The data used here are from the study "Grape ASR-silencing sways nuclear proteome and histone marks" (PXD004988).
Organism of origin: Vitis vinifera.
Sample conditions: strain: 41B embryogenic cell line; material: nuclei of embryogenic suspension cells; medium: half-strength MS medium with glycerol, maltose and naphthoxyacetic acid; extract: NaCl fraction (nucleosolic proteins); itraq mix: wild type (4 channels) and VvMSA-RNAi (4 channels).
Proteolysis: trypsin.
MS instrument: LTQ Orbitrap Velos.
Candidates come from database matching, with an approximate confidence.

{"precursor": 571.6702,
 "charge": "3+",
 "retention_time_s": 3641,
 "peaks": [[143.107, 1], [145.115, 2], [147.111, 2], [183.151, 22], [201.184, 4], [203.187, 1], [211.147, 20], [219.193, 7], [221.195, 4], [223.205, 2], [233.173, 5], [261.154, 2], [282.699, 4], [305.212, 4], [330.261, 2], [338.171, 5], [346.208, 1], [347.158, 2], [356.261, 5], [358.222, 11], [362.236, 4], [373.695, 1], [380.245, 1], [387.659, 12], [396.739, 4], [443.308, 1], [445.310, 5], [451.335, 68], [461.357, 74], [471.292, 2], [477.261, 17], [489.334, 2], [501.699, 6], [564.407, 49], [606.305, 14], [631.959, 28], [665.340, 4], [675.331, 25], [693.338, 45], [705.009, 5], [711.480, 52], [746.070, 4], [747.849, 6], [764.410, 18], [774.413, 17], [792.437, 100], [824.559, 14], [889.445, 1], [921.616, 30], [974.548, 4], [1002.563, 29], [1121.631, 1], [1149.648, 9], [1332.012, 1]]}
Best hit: (itraq8)-GN(deam)ESVPLFLK(itraq8) (99%)
PTMs: an iTRAQ 8-plex tag on the N-terminus, deamidation on N2 and an iTRAQ 8-plex tag on K10 | Monoisotopic mass: 1711.9970 Da | Cleavages seen: 9 of 9 | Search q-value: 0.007 | Neutral mass: 1711.989 Da
Interpreted peaks: 792.437 -> b5; 451.335 -> y1; 711.480 -> y3; 564.407 -> y2; 693.338 -> b4; 921.616 -> y5; 1002.563 -> b7; 675.331 -> b4-H2O; 183.151 -> int PL-CO; 211.147 -> int PL; 764.410 -> a5; 477.261 -> b2; 774.413 -> b5-H2O; 606.305 -> b3; 824.559 -> y4; 1149.648 -> b8; 362.236 -> b1; 665.340 -> a4; 305.212 -> whole tag; 282.699 -> y2 2+; 974.548 -> a7; 471.292 -> int PLFL; 889.445 -> b6; 1121.631 -> a8